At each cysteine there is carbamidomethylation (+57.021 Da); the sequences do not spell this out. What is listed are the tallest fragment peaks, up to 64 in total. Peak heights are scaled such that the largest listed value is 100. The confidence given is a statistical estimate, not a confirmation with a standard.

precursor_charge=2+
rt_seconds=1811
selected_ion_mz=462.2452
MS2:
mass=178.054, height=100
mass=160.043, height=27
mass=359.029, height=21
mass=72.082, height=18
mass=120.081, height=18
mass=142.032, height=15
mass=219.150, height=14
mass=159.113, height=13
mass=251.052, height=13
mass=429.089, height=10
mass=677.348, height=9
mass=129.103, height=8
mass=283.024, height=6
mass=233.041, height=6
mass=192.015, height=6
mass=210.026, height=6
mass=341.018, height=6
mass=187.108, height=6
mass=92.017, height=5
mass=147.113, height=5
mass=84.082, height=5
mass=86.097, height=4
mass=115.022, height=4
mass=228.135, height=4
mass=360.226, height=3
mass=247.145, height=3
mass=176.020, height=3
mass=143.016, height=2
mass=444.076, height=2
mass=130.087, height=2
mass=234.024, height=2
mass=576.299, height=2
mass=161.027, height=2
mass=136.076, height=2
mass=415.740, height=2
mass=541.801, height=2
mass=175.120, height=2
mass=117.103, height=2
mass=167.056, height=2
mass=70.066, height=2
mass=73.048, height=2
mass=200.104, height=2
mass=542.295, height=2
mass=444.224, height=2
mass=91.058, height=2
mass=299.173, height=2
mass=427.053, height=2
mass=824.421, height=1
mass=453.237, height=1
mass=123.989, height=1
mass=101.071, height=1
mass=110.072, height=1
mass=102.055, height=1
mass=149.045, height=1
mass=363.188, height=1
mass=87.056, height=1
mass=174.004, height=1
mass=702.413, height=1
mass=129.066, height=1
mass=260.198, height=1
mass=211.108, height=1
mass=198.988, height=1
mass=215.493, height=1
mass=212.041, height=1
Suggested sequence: VFTTDGGVK
Reliability: high, 99%
Mods: none
Monoisotopic mass: 922.4760 Da
Intensity explained: 23%
Cleavages seen: 5 of 8
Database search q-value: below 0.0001
Source protein: peptidylprolyl isomerase (Esi_0002_0313, D7FQE6)
Location: 50-58
Measured neutral mass: 922.476 Da
Stretches of unproven order: T4-D5, G6-V8
Ion assignments: 72.082 -> Imm-V, 84.082 -> Imm-K-NH3, 120.081 -> Imm-F, 129.103 -> y1-H2O, 130.087 -> y1-NH3, 147.113 -> y1, 219.150 -> a2, 247.145 -> b2, 360.226 -> y4, 453.237 -> p-H2O++, 576.299 -> y6, 677.348 -> y7, 824.421 -> y8

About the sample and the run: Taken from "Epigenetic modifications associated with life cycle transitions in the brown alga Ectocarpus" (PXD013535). Origin (species): Ectocarpus siliculosus. The sample: strain: Ec32; material: histones from isolated nuclei; extract: acid-extracted histones, SDS-PAGE gel band, protease digest. Digestion protease: trypsin. Mass spectrometer: Q Exactive HF-X. Fragmentation method: HCD.